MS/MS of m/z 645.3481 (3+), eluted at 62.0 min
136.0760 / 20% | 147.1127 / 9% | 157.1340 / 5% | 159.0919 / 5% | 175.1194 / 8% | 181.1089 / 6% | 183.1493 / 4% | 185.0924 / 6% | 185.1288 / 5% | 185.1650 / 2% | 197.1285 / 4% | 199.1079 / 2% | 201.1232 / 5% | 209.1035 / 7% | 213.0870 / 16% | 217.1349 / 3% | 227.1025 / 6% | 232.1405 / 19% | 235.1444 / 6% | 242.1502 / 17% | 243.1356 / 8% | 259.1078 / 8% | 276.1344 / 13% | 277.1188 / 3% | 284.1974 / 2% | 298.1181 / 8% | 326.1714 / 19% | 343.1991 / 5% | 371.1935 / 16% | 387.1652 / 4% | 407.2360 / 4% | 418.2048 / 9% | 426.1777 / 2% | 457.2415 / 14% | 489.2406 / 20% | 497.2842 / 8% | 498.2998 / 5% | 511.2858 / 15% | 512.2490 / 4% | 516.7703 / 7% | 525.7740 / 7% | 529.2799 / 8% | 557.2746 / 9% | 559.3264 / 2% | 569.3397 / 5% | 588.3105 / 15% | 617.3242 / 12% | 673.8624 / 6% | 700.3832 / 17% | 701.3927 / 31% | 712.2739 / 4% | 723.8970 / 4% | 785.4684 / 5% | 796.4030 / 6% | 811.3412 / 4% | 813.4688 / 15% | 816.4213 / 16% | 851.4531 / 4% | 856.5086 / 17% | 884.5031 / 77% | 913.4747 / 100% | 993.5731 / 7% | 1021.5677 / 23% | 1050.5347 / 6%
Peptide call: RLVEAMLAHPDLVAGEGR
Estimated confidence: near certain
Runners-up: none close
Mods: none
Chemical formula: C83H140N26O25S
Precursor error: +1.1 ppm
Share of listed intensity explained: 72%
Bond coverage: 13 of 17
Observed mass: 1933.022 Da
Order not fixed by the main ion series: R1-E4, G15-E16
Identified fragments: 913.4747 -> y9 | 884.5031 -> b8 | 701.3927 -> y7 | 1021.5677 -> b9 | 489.2406 -> y5 | 232.1405 -> y2 | 326.1714 -> PDL internal | 700.3832 -> b6 | 856.5086 -> a8 | 816.4213 -> y8 | 213.0870 -> PD internal | 813.4688 -> b7 | 588.3105 -> y6 | 511.2858 -> b9++ | 457.2415 -> y9++ | 617.3242 -> b11++ | 418.2048 -> y4 | 175.1194 -> y1 | 516.7703 -> y10-H2O++ | 993.5731 -> a9 | 525.7740 -> y10++ | 209.1035 -> AH internal | 185.0924 -> PD-CO internal | 181.1089 -> AH-CO internal | 1050.5347 -> y10 | 673.8624 -> b12++ | 185.1288 -> LA internal | 157.1340 -> LA-CO internal | 785.4684 -> a7 | 569.3397 -> b5 | 498.2998 -> b4 | 407.2360 -> b7++ | 284.1974 -> LVA internal

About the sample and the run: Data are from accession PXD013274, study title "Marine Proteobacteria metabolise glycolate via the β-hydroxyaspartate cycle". Sampled organism(s): Paracoccus denitrificans PD1222. The sample: strain: PD1222; material: cells; time: mid-exponential phase; extract: SDS lysate, tryptic peptides (SP3). The peptides come from proteins digested with trypsin. Data acquired on Q Exactive.